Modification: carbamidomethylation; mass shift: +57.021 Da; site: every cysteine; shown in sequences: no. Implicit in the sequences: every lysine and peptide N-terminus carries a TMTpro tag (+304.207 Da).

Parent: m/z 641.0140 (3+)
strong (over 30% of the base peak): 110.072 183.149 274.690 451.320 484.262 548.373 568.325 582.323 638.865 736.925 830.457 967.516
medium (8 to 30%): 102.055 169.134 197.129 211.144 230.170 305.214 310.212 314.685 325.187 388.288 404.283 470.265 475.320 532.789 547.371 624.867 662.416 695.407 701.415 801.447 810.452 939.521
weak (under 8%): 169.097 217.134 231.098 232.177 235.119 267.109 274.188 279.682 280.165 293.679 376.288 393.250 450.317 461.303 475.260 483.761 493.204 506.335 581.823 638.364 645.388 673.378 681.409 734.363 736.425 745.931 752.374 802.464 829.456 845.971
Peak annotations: y1 = 451.320, b5 = 752.374, y2-NH3 = 547.371, y2-NH3++ = 274.188, b5-H2O = 734.363, cleaved tag = 305.214
Match: SSDGTPFVDM(+15.99)LK (tentative, 60%)
Neutral mass: 1920.020 Da
Likely also present: VAPEEHPVLLTEAPLNPK, 4+, precursor 641.38. Ions: b2 = 475.320, y2 = 548.373, y3 = 662.416, b4 = 701.415, b5 = 830.457, b6 = 967.516

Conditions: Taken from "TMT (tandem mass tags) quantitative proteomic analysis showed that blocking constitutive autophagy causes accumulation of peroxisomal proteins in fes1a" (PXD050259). The analysed material came from Arabidopsis thaliana. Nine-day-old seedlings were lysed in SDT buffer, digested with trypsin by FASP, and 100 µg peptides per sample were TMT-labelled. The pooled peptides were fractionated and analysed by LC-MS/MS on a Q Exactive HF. Digestion enzyme: trypsin. Spectra were acquired by HCD fragmentation; the instrument was Q Exactive HF.